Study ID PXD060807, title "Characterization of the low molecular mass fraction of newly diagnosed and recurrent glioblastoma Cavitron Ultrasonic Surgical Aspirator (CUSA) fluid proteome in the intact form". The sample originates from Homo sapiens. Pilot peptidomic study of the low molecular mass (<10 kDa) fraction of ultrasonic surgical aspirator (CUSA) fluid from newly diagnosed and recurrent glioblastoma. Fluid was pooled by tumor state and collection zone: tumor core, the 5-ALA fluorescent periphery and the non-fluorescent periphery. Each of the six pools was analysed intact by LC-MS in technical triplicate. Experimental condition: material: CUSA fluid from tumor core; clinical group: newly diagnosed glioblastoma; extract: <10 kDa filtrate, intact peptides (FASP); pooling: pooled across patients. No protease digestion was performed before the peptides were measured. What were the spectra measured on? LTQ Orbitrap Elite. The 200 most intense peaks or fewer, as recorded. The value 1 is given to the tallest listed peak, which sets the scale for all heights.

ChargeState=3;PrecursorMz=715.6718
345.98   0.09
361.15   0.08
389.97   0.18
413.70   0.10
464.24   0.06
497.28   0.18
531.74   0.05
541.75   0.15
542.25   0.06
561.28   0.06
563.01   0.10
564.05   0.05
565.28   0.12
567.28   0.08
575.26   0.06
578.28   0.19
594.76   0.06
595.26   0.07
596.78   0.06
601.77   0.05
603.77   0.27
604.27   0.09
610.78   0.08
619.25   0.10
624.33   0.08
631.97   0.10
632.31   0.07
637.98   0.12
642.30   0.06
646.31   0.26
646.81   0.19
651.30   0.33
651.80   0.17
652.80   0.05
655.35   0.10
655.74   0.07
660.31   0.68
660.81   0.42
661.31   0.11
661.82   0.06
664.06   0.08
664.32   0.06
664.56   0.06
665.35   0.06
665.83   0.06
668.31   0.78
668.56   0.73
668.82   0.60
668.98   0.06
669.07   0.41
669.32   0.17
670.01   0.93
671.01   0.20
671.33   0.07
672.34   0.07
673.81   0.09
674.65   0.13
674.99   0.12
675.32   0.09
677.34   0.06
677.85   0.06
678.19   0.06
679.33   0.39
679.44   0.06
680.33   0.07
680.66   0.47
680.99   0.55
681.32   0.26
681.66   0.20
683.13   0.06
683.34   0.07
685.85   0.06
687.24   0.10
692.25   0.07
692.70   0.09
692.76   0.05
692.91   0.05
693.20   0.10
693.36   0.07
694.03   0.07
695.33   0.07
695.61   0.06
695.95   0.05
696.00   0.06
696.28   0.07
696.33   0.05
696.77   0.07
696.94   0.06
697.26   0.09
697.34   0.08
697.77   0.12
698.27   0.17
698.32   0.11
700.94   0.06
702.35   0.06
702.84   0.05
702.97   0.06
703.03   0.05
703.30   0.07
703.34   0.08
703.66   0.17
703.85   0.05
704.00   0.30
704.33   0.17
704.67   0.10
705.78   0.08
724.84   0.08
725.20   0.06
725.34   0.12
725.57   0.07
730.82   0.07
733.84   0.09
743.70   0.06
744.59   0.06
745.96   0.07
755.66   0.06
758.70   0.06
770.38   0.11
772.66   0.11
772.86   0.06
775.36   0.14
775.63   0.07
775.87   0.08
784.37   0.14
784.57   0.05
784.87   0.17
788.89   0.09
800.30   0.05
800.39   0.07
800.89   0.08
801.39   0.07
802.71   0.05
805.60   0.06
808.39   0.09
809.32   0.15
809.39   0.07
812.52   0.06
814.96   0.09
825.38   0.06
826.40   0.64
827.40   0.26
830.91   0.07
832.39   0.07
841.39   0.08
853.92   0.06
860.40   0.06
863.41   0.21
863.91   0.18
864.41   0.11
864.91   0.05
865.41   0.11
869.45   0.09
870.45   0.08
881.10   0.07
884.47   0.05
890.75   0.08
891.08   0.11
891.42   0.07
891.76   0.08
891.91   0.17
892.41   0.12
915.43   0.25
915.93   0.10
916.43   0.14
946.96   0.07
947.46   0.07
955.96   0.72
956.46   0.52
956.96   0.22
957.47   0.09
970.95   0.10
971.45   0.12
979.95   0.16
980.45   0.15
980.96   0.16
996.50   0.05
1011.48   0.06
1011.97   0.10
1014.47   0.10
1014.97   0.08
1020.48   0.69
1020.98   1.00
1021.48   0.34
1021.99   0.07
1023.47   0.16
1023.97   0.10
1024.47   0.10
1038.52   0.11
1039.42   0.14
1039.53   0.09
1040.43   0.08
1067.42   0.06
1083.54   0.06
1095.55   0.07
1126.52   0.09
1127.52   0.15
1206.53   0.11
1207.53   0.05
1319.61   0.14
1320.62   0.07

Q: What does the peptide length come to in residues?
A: Length: 20 residues.

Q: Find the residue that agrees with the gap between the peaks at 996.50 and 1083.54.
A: The gap is 87.04, which matches serine (S), residue mass 87.03.

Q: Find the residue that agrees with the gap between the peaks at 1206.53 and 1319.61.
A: Spacing 113.08 -> leucine or isoleucine (L/I), residue mass 113.08.

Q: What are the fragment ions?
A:
y4	464.24
y5 +N	578.28
y6 +T	679.33
y7 +F	826.40
y7++	413.70
y9 +GI	996.50
y10 +S	1083.54
y15++	800.39
y17++ +TE	915.43
y18++ +E	979.95
y19++ +S	1023.47
b10++	531.74
b11++ +S	575.26
b12 +G	1206.53
b12++	603.77
b13 +I	1319.61
b13++	660.31
b14++ +F	733.84
b15++ +T	784.37
b16++ +N	841.39
b17++ +T	891.91
b18++ +K	955.96
b19++ +E	1020.48
y7-H2O	808.39
y18-H2O++	970.95
y19-H2O++	1014.47
b12-H2O++	594.76
b13-H2O++	651.30
b14-H2O++	724.84
b15-H2O++	775.36
b16-H2O++	832.39
b18-H2O++	946.96
b19-H2O++	1011.48
b19-NH3++	1011.97
b12-H2O++ isotope	595.26
b12++ isotope	604.27
b13-H2O++ isotope	651.80
b13++ isotope	660.81
b13++ 2nd isotope	661.31
b13++ 3rd isotope	661.82
y6 isotope	680.33
b14-H2O++ isotope	725.34
b15-H2O++ isotope	775.87
b15++ isotope	784.87
y15++ isotope	800.89
y15++ 2nd isotope	801.39
y7-H2O isotope	809.39
y7 isotope	827.40
b17++ isotope	892.41
y17++ isotope	915.93
y17++ 2nd isotope	916.43
b18-H2O++ isotope	947.46
b18++ isotope	956.46
b18++ 2nd isotope	956.96
b18++ 3rd isotope	957.47
y18-H2O++ isotope	971.45
y18++ isotope	980.45
y18++ 2nd isotope	980.96
y19-H2O++ isotope	1014.97
b19++ isotope	1020.98
b19++ 2nd isotope	1021.48
b19++ 3rd isotope	1021.99
y19++ isotope	1023.97
y19++ 2nd isotope	1024.47
b12 isotope	1207.53
b13 isotope	1320.62

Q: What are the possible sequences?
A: VSETESRGSESGIFTNTKES
Assignment confidence: confident, 99%

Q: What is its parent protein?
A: Fibrinogen alpha chain (FGA, P02671), residues 541 to 560.

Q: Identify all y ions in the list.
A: y4, y5, y6, y7, y9, y10, y15, y17, y18 and y19.

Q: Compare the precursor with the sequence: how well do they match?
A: From the calculated m/z, 715.6696, an error of +3.1 ppm follows.

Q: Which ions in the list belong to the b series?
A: b10, b11, b12, b13, b14, b15, b16, b17, b18 and b19.